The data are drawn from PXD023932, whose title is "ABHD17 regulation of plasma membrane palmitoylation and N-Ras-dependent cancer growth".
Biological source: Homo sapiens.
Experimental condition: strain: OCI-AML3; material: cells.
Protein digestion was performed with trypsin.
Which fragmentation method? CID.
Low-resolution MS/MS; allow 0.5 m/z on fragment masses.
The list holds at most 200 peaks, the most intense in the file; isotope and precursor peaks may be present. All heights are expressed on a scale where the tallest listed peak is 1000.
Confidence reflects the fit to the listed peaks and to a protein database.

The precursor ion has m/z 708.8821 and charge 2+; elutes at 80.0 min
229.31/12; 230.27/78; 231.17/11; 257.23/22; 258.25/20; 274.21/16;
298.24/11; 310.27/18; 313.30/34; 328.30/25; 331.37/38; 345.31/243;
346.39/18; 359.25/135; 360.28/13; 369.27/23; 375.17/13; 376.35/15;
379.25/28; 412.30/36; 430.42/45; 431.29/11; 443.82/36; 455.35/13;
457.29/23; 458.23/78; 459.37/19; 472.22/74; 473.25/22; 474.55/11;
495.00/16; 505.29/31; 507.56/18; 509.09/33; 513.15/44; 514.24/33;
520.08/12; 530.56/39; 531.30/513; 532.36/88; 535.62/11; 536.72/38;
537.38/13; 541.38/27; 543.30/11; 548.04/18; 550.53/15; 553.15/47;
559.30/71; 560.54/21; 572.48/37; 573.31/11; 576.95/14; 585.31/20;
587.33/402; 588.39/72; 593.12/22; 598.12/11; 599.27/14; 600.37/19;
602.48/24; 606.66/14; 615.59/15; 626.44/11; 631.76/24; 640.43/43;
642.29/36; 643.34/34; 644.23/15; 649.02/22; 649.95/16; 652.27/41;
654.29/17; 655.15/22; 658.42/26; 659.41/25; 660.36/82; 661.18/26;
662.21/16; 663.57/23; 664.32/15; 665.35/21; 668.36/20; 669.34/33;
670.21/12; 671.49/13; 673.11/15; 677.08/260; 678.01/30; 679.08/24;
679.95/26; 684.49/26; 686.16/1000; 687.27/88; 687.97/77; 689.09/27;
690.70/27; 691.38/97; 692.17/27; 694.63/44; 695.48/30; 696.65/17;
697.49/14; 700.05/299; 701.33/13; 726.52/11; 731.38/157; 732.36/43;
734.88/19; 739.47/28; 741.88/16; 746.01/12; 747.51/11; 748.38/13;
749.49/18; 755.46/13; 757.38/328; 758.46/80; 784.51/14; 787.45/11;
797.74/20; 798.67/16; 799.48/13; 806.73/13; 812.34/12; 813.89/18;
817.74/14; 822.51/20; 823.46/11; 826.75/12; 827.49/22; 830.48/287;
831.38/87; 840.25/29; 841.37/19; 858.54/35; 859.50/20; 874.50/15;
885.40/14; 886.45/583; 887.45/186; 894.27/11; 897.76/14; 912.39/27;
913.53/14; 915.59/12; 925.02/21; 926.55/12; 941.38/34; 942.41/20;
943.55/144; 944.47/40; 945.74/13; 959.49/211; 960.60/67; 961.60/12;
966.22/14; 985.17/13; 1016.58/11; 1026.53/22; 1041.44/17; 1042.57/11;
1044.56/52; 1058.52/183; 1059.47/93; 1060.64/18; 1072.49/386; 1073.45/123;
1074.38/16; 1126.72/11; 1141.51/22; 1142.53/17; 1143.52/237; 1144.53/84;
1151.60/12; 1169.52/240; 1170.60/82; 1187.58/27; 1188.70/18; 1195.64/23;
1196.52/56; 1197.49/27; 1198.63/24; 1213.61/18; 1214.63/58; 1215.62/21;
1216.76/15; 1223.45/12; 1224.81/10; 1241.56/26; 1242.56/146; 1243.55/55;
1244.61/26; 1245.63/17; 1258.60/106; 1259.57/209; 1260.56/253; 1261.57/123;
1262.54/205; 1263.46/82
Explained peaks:
* 345.31 = y3 +AVR
* 531.30 = y5 +GE
* 660.36 = y6 +E
* 731.38 = y7 +A
* 830.48 = y8 +V
* 959.49 = y9 +E
* 1058.52 = y10 +V
* 359.25 = b1 +[TMT6plex]-T[Formyl]
* 458.23 = b2 +V
* 587.33 = b3 +E
* 757.38 = b5 +VA
* 886.45 = b6 +E
* 943.55 = b7 +G
* 1072.49 = b8 +E
* 1143.52 = b9 +A
* 1242.56 = b10 +V
* 457.29 = y4-NH3
* 642.29 = y6-H2O
* 739.47 = b5-H2O
* 559.30 = a3
* 658.42 = a4
* 1044.56 = a8
* 700.05 = parent-H2O^2
* 360.28 = b1 13C
* 459.37 = b2 13C
* 532.36 = y5 13C
* 588.39 = b3 13C
* 661.18 = y6 13C
* 732.36 = y7 13C
* 758.46 = b5 13C
* 831.38 = y8 13C
* 887.45 = b6 13C
* 944.47 = b7 13C
* 960.60 = y9 13C
* 1059.47 = y10 13C
* 1073.45 = b8 13C
* 1144.53 = b9 13C
* 1243.55 = b10 13C
Call: [TMT6plex]-T[Formyl]VEVAEGEAVR (0.90)
Chemical formula: C57[13C]4H102N15[15N]O22
Calculated monoisotopic mass: 1415.7459 Da
Mass error: +2.6 ppm
Matched intensity: 49%
Cleavages seen: 10 of 10
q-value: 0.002
Organism: Homo sapiens
Residues whose order the peaks leave open: none